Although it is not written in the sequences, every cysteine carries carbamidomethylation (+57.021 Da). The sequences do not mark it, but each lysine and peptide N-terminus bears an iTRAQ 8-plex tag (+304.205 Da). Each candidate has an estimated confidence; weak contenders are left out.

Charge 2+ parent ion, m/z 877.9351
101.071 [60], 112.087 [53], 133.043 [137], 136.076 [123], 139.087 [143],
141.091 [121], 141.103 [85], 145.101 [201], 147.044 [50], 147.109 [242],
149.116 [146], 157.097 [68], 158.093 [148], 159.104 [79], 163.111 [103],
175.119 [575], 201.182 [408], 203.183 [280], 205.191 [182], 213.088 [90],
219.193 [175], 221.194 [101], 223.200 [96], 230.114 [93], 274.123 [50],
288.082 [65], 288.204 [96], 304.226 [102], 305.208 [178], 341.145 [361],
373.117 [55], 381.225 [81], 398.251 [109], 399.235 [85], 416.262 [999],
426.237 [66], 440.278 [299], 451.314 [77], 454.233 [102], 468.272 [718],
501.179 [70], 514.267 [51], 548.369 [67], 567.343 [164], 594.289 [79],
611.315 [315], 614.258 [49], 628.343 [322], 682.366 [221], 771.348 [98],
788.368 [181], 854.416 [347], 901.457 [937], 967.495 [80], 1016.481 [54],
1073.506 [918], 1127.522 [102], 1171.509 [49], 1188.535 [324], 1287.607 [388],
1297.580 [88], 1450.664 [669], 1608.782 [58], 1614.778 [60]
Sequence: YVDGDLCPDQIR (secure)
Calculated monoisotopic mass: 1753.8612 Da; Share of listed intensity explained: 72%; Observed mass: 1753.856 Da; Order taken from the database: P8-D9
Identified fragments:
101.071 [60] [Imm-Q], 112.087 [53] [Imm-R-NH3], 133.043 [137] [Imm-C(cam)], 136.076 [123] [Imm-Y], 139.087 [143] [n/a],
141.091 [121] [n/a], 141.103 [85] [n/a], 145.101 [201] [n/a], 147.044 [50] [n/a], 147.109 [242] [n/a],
149.116 [146] [n/a], 157.097 [68] [n/a], 158.093 [148] [y_1-NH3+], 159.104 [79] [n/a], 163.111 [103] [n/a],
175.119 [575] [y_1+], 201.182 [408] [n/a], 203.183 [280] [n/a], 205.191 [182] [n/a], 213.088 [90] [int PD],
219.193 [175] [n/a], 221.194 [101] [n/a], 223.200 [96] [n/a], 230.114 [93] [n/a], 274.123 [50] [int LC],
288.082 [65] [int DGD], 288.204 [96] [y_2+], 304.226 [102] [n/a], 305.208 [178] [n/a], 341.145 [361] [int PDQ],
373.117 [55] [int CPD], 381.225 [81] [n/a], 398.251 [109] [y_3-H2O+], 399.235 [85] [y_3-NH3+], 416.262 [999] [y_3+],
426.237 [66] [n/a], 440.278 [299] [a_1+], 451.314 [77] [n/a], 454.233 [102] [n/a], 468.272 [718] [b_1+],
501.179 [70] [int CPDQ], 514.267 [51] [y_4-NH3+], 548.369 [67] [n/a], 567.343 [164] [b_2+], 594.289 [79] [n/a],
611.315 [315] [y_5-NH3+], 614.258 [49] [n/a], 628.343 [322] [y_5+], 682.366 [221] [b_3+], 771.348 [98] [y_6-NH3+],
788.368 [181] [y_6+], 854.416 [347] [b_5+], 901.457 [937] [y_7+], 967.495 [80] [b_6+], 1016.481 [54] [y_8+],
1073.506 [918] [y_9+], 1127.522 [102] [b_7+], 1171.509 [49] [y_10-NH3+], 1188.535 [324] [y_10+], 1287.607 [388] [y_11+],
1297.580 [88] [n/a], 1450.664 [669] [b_10-NH3+], 1608.782 [58] [n/a], 1614.778 [60] [n/a]

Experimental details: Origin (species): Capra hircus. Recorded for this sample: strain: Anhui white goat; material: ovary; itraq mix: prepubertal and pubertal ovaries. Digestion was done with trypsin. MS/MS acquired on Q Exactive HF.